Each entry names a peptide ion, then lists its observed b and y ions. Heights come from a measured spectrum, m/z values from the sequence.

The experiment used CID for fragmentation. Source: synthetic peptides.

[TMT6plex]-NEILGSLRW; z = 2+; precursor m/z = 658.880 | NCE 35
205.097	60	y_1+
344.213	509	b_1+
361.198	50	y_2+
366.214	10	y_6++
473.256	929	b_2+
474.282	280	y_3+
487.277	50	y_8++
556.835	999	b_8++
561.314	80	y_4+
586.340	699	b_3+
618.336	400	y_5+
699.424	609	b_4+
731.420	370	y_6+
756.445	220	b_5+
843.477	350	b_6+
844.504	799	y_7+
956.561	240	b_7+
973.547	330	y_8+
1112.662	30	b_8+

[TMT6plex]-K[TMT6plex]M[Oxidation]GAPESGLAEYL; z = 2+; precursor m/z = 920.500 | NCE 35
295.165	10	y_2+
544.812	40	b_6++
587.428	50	b_1+
588.328	40	b_7++
608.329	20	y_5+
616.839	120	b_8++
673.381	270	b_9++
708.900	280	b_10++
734.464	40	b_2+
752.383	20	y_7+
773.421	999	b_11++
791.485	10	b_3+
854.953	589	b_12++
862.522	170	b_4+
978.478	110	y_9+
1088.617	60	b_6+
1175.649	20	b_7+
1232.671	20	b_8+
1253.572	10	y_12+
1345.755	30	b_9+
1416.792	20	b_10+

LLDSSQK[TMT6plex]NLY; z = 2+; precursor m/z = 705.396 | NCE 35
227.175	10	b_2+
295.165	30	y_2+
342.202	40	b_3+
409.208	30	y_3+
429.234	20	b_4+
447.766	10	y_5++
491.282	20	y_6++
501.295	80	b_7++
516.266	30	b_5+
534.798	30	y_7++
558.317	270	b_8++
592.311	170	y_8++
614.859	999	b_9++
644.325	50	b_6+
648.854	30	y_9++
766.466	110	y_4+
894.525	60	y_5+
981.557	70	y_6+
1001.583	160	b_7+
1068.589	60	y_7+
1115.626	40	b_8+
1183.616	70	y_8+

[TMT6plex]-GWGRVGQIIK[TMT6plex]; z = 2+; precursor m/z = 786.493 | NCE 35
287.192	80	b_1+
376.276	999	y_1+
443.800	20	y_6++
473.271	140	b_2+
485.775	110	b_7++
489.360	460	y_2+
521.850	20	y_7++
530.292	70	b_3+
542.317	190	b_8++
550.361	100	y_8++
598.859	250	b_9++
602.444	230	y_3+
643.401	170	y_9++
686.394	310	b_4+
730.502	100	y_4+
787.524	20	y_5+
842.483	60	b_6+
886.592	370	y_6+
970.542	140	b_7+
1042.693	50	y_7+
1083.626	320	b_8+
1099.715	160	y_8+
1196.710	759	b_9+
1285.794	90	y_9+

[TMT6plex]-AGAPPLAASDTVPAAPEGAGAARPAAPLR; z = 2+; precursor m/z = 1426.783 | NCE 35
624.383	53	y_6+
736.456	105	b_6+
786.934	53	y_17++
807.493	105	b_7+
878.530	53	b_8+
886.992	368	y_19++
1059.059	105	y_23++
1080.589	946	b_10+
1107.638	473	y_12+
1163.621	53	b_24++
1181.636	105	b_11+
1212.653	315	y_26++
1234.658	105	b_26++
1248.172	105	y_27++
1276.683	105	y_28++
1280.705	315	b_12+
1339.727	158	b_28++
1377.758	105	b_13+
1404.771	210	y_15+
1475.808	105	y_16+
1519.832	105	b_15+
1572.860	210	y_17+
1616.885	315	b_16+
1671.929	158	y_18+
1745.927	263	b_17+
1772.977	999	y_19+
1873.986	53	b_19+